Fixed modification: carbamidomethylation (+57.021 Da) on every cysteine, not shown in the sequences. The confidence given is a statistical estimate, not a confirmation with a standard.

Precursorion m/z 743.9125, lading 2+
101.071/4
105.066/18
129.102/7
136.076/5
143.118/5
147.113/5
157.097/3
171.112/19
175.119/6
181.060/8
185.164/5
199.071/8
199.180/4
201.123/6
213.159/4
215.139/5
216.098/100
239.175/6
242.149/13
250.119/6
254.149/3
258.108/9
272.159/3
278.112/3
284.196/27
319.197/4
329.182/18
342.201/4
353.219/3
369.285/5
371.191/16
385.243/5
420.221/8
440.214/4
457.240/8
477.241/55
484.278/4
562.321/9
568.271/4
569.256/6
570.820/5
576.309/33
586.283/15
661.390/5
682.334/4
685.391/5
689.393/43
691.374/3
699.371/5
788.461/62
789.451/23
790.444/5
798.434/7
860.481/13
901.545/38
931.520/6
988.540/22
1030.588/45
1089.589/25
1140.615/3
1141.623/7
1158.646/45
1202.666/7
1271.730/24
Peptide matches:
- SQIQEIVLVGGSTR [0.99]
Modified residues: none
Chemical formula: C63H111N19O22
Calculated monoisotopic mass: 1485.8151 Da
Precursor error: -3.1 ppm
Matched intensity: 70%
Bond coverage: 10 of 13
Protein: Uncharacterized protein (AXG93_4324s1140, A0A176VZV9)
Location: 355-368
Protein's organism: Marchantia polymorpha
Precursor neutral mass: 1485.810 Da
Peak annotations: 101.071 [immonium Q], 129.102 [internal VG-28], 157.097 [internal VG], 175.119 [y1], 185.164 [internal IV-28], 199.071 [b2-17], 213.159 [internal IV], 216.098 [b2], 242.149 [internal QI], 258.108 [internal QE], 329.182 [b3], 342.201 [internal EIV], 371.191 [internal IQE], 420.221 [y4], 440.214 [b4-17], 457.240 [b4], 477.241 [y5], 484.278 [internal IQEI], 568.271 [b5-18], 569.256 [b5-17], 570.820 [y11-18^2], 576.309 [y6], 586.283 [b5], 682.334 [b6-17], 689.393 [y7], 699.371 [b6], 788.461 [y8], 798.434 [b7], 901.545 [y9], 1030.588 [y10], 1141.623 [y11-17], 1158.646 [y11], 1271.730 [y12]

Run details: Origin (species): Marchantia polymorpha. Sample details: run type: fraction series; material: thallus with rhizoids; pooled conditions: Tak-1, Tak-2, Mpfer-1, Mpmri-1; extract: strong cation exchange fractionation; fraction: SCX fraction 5. Protease: trypsin. Instrument used: Q Exactive Plus. Fragmentation used: HCD.